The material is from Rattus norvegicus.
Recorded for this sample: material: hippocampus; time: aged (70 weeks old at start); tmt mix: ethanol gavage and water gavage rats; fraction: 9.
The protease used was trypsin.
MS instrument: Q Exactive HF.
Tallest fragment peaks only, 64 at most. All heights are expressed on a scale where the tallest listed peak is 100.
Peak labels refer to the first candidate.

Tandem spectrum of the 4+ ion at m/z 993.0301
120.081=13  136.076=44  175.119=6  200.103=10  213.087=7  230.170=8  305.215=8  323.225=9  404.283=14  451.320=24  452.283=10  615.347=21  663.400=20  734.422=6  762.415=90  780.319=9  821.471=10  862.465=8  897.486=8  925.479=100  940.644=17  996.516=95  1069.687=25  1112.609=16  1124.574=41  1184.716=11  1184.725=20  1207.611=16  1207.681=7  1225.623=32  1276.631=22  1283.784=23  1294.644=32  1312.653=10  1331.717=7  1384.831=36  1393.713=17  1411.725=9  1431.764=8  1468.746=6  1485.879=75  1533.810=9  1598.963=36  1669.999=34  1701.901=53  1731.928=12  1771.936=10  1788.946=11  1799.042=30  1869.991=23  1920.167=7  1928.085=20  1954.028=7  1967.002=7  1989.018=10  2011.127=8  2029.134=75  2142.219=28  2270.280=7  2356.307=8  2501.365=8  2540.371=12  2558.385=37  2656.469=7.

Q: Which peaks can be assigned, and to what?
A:
y_1	451.320
y_3	940.644
y_4	1069.687
y_5	1184.716
y_6	1283.784
y_7	1384.831
y_8	1485.879
y_9	1598.963
y_10	1669.999
y_11	1799.042
y_12	1928.085
y_13	2029.134
y_14	2142.219
y_15	2270.280
y_18	2501.365
y_19	2558.385
b_1	452.283
b_2	615.347
b_3	762.415
b_4	925.479
b_5	996.516
b_6	1124.574
b_7	1225.623
b_8	1312.653
b_9	1411.725
b_10	1468.746
y_13-H2O	2011.127
y_19-H2O	2540.371
b_7-H2O	1207.611
b_8-H2O	1294.644
b_9-H2O	1393.713
a_3	734.422
a_4	897.486
int. AQ	200.103
immonium F	120.081
immonium Y	136.076
cleaved tag	305.215

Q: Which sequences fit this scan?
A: (+304.21)-FYFYAQTSVGSGSQITEEAITTVDEGK(+304.21)K(+304.21)
ID confidence: 99%
Alternatives: none

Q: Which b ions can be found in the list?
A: b1, b2, b3, b4, b5, b6, b7, b8, b9 and b10.